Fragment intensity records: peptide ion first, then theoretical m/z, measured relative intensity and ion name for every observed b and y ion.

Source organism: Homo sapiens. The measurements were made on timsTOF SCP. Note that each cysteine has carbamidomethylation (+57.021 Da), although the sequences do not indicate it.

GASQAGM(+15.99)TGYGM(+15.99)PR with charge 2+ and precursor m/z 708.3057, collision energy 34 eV
216.098 51 b3
272.172 51 y2
344.156 38 b4
415.194 44 b5
419.207 39 y3
472.215 15 b6
476.229 47 y4
619.250 51 b7
639.292 37 y5
696.313 44 y6
720.298 30 b8
777.320 9 b9
797.361 100 y7
940.383 32 b10
944.396 5 y8
997.404 46 b11
1001.418 51 y9
1072.455 36 y10
1144.440 17 b12
1200.514 23 y11

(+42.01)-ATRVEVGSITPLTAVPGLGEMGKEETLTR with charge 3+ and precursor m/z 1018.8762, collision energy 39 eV
467.254 100 y8^2+
490.298 77 y4
599.315 49 b5
698.383 26 b6
755.405 54 b7
759.385 95 y14^2+
933.500 69 y8
1056.568 58 b10
1250.604 49 y11

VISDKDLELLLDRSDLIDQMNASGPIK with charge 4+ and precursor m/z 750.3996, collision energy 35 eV
300.192 36 b3
357.250 58 y3
409.215 41 y8^2+
414.271 100 y4
415.219 54 b4
450.737 72 b8^2+
501.303 93 y5
507.279 63 b9^2+
530.758 94 y10^2+
543.314 26 b5
563.821 55 b10^2+
572.340 92 y6
587.300 34 y11^2+
620.363 61 b11^2+
658.341 40 b6
686.383 99 y7
701.356 41 y13^2+
771.425 39 b7
817.424 49 y8
856.957 58 b15^2+
880.436 39 y16^2+
900.467 75 b8
913.499 88 b16^2+
936.978 37 y17^2+
945.482 29 y9
970.041 52 b17^2+
993.520 69 y18^2+
1013.551 61 b9
1027.554 59 b18^2+
1060.509 40 y10
1091.584 58 b19^2+
1126.635 19 b10

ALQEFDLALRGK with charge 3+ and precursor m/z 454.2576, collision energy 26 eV
313.187 75 b3
360.235 69 y3
442.230 52 b4
460.272 79 y8^2+
473.319 100 y4
524.793 59 y9^2+
544.357 44 y5
588.822 62 y10^2+
645.364 40 y11^2+
657.441 57 y6
772.468 59 y7
919.536 44 y8
1048.579 57 y9

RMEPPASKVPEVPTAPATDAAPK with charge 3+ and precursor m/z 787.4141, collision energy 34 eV
244.166 77 y2
385.706 75 y8^2+
386.240 50 y4
417.191 38 b3
498.768 60 b9^2+
514.244 14 b4
520.275 67 y11^2+
611.816 100 b11^2+
661.350 70 b12^2+
682.334 61 b6
682.856 86 y14^2+
769.366 58 b7
770.404 65 y8
795.919 46 b15^2+
897.461 32 b8
972.525 61 y20^2+
996.530 56 b9
1039.542 39 y11
1059.038 49 b21^2+
1222.625 32 b11
1321.693 23 b12
1364.706 27 y14

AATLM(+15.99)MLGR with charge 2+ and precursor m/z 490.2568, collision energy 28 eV
232.140 91 y2
244.129 43 b3
345.224 57 y3
357.213 34 b4
476.265 100 y4
504.249 71 b5
623.300 87 y5
736.384 63 y6
837.432 5 y7

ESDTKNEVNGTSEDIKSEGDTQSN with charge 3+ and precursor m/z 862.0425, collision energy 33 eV
220.093 57 y2
348.151 61 y3
449.199 49 y4
452.206 69 b8^2+
564.226 50 y5
621.247 61 y6
661.789 100 y12^2+
675.294 77 b6
810.355 64 b15^2+
837.322 50 y8
874.403 7 b16^2+
955.417 7 y18^2+
965.417 50 y9
1068.464 66 b20^2+
1078.501 42 y10
1118.988 66 b21^2+
1175.517 30 b11
1183.017 74 b22^2+
1184.523 28 y22^2+
1226.533 75 b23^2+

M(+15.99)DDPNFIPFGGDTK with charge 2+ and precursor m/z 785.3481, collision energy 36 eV
378.097 56 b3
475.149 48 b4
477.230 100 y5
589.192 82 b5
721.352 63 y7
736.261 68 b6
834.436 35 y8
849.345 40 b7
981.504 57 y9
1192.600 31 y11

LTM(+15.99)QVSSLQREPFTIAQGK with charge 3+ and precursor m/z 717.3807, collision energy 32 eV
362.174 48 b3
490.233 39 b4
516.314 36 y5
589.301 100 b5
617.362 19 y6
637.846 19 y11^2+
737.904 52 y13^2+
764.430 44 y7
781.420 31 y14^2+
830.954 33 y15^2+
861.483 37 y8
894.984 44 y16^2+
909.975 42 b16^2+
968.501 16 y17^2+
1019.025 37 y18^2+

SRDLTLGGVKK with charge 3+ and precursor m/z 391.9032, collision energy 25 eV
275.208 72 y2
359.167 100 b3
431.298 52 y4
472.251 21 b4
488.319 54 y5
573.299 29 b5
601.403 39 y6
743.405 52 b7

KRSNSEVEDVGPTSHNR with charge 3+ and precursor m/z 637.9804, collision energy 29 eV
384.691 91 y7^2+
426.221 87 y3
434.225 79 y8^2+
465.736 55 b8^2+
491.739 100 y9^2+
523.249 66 b9^2+
556.260 89 y10^2+
572.783 8 b10^2+
702.353 45 b6
711.353 37 y6
768.375 56 y7
801.421 55 b7
814.369 79 y15^2+
930.464 66 b8
982.470 60 y9

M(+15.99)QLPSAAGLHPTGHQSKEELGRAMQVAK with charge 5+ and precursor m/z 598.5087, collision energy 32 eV
276.101 59 b2
389.185 68 b3
551.805 58 y10^2+
647.354 55 y6
772.366 100 b8
787.920 38 y14^2+
984.010 88 y18^2+
1052.539 40 y19^2+

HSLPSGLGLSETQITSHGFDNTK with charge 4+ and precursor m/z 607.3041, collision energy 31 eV
225.098 31 b2
248.160 22 y2
338.182 53 b3
346.690 46 b7^2+
362.203 30 y3
375.201 46 b8^2+
409.693 40 y7^2+
431.743 28 b9^2+
435.235 30 b4
475.259 36 b10^2+
477.230 47 y4
503.733 36 y9^2+
522.267 24 b5
560.275 26 y10^2+
579.289 100 b6
590.304 8 b12^2+
624.299 47 y5
624.304 23 y11^2+
654.333 26 b13^2+
674.828 48 y12^2+
681.320 23 y6
692.373 80 b7
739.350 39 y13^2+
749.394 84 b8
761.399 22 b15^2+
782.866 42 y14^2+
818.379 21 y7
839.408 30 y15^2+
862.478 17 b9
867.918 56 y16^2+
873.444 10 b17^2+
905.411 27 y8
949.510 10 b10
1006.459 61 y9
1101.556 14 y21^2+
1119.543 27 y10
1140.548 13 b22^2+